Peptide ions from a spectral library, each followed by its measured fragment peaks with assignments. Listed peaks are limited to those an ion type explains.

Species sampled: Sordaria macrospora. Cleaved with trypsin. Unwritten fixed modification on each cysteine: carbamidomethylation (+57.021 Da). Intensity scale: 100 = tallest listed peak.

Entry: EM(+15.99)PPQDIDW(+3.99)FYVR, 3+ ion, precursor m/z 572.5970
120.080 27 imm F
136.076 19 imm Y
175.119 30 y1
259.075 14 b2-H2O
274.188 7 y2
323.172 8 PPQ internal
437.251 42 y3
438.198 100 PPQD internal
584.318 57 y4
666.309 22 PPQDID internal
696.261 6 b6-H2O
714.266 5 b6
720.351 5 y11++
757.367 6 y5-NH3
774.395 45 y5
871.414 8 y6-H2O
889.422 55 y6
1002.493 6 y7
1117.521 11 y8
Certainty: probable